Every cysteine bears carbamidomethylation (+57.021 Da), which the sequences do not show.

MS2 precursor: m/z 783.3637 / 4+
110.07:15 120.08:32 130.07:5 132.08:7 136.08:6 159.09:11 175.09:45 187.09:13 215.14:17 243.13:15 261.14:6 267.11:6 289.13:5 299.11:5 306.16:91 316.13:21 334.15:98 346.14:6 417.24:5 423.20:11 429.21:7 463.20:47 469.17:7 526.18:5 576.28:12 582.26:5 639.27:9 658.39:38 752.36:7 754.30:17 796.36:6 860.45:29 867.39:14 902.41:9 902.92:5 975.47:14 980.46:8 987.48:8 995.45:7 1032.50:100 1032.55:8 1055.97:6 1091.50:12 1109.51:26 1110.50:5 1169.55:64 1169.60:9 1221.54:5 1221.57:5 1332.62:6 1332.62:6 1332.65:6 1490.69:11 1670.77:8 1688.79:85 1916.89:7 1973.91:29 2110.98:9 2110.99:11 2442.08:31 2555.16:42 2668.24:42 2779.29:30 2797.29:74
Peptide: FWEIISDEHGIDPTGTYHGDSDLQLER - 99%
Modifications: none | Elemental formula: C138H200N36O48 | Mass error: -1.9 ppm | Matched intensity: 79% | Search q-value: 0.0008 | Observed mass: 3129.426 Da
Ion assignments: 110.07 H immonium, 120.08 F immonium, 136.08 Y immonium, 159.09 W immonium, 215.14 int EI-28, 243.13 int EI, 267.11 int EH, 306.16 a2, 316.13 int WE, 334.15 b2, 423.20 int HGID, 429.21 int WEI, 463.20 b3, 469.17 int SDEH, 576.28 b4, 658.39 y5, 796.36 y14^2, 860.45 y7, 902.41 y16^2, 975.47 y8, 1032.50 y9, 1169.55 y10, 1221.54 y22^2, 1332.62 y11, 1490.69 y13, 1670.77 y15-18, 1688.79 y15, 1916.89 y17, 1973.91 y18, 2110.98 y19, 2442.08 y22, 2555.16 y23, 2668.24 y24, 2779.29 y25-18, 2797.29 y25

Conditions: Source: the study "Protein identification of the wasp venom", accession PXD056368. Sample details: organism: Vespa mandarinia; material: venom sac (female wasp); extract: acetone-precipitated protein, SDS-PAGE in-gel tryptic digest. Protein cleavage by trypsin. Which instrument? TripleTOF 5600+.